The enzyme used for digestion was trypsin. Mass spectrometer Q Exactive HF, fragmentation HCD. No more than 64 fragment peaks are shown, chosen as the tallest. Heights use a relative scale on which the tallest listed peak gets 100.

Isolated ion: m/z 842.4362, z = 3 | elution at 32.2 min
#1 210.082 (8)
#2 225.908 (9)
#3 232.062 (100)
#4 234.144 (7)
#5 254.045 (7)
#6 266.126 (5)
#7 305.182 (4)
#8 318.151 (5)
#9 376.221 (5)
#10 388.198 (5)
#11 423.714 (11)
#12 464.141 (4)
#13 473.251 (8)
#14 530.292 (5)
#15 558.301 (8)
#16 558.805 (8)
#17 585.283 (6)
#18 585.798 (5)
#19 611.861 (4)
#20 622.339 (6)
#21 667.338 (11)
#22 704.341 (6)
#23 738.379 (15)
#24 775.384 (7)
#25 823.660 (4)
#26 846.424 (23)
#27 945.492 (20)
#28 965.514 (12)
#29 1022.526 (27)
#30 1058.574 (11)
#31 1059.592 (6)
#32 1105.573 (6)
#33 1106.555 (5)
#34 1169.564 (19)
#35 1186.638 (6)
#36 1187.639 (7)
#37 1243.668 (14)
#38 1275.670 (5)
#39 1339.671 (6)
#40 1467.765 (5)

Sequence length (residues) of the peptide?
27 residues in total.

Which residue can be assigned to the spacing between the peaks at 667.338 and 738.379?
A gap of 71.041 fits alanine (A), residue mass 71.037.

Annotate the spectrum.
y2+ +SK 234.144
y3+ +A 305.182
y4+ +A 376.221
y6+ +YQ 667.338
y7+ +A 738.379
y10+ +GGI 965.514
y11+ +G 1022.526
y12+ +M(ox) 1169.564
y12++ 585.283
y14+ +GI 1339.671
b3+ +GAH 266.126
b7+ 704.341
b8+ +A 775.384
b8++ 388.198
b9+ +A 846.424
b9++ 423.714
b10+ +V 945.492
b10++ 473.251
b11+ +L 1058.574
b12++ +G 558.301
b13+ +A 1186.638
b14+ +G 1243.668
b14++ 622.339
y14-CH4SO+ 1275.670
internal GIM(ox) 318.151
b12++ 13C 558.805
b13+ 13C 1187.639

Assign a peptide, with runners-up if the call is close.
GAHPVNQAAVLGAGIM(ox)GGGIAYQAASK 99%

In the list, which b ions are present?
b3, b7, b8, b9, b10, b11, b12, b13 and b14.

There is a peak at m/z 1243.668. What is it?
At m/z 1243.668: b14+, corresponding to the first 14 residues (GAHPVNQAAVLGAG), charge 1+.

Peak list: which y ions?
y2, y3, y4, y6, y7, y10, y11, y12 and y14.

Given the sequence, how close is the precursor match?
Referenced to the computed m/z of 842.4358, the error is +0.4 ppm.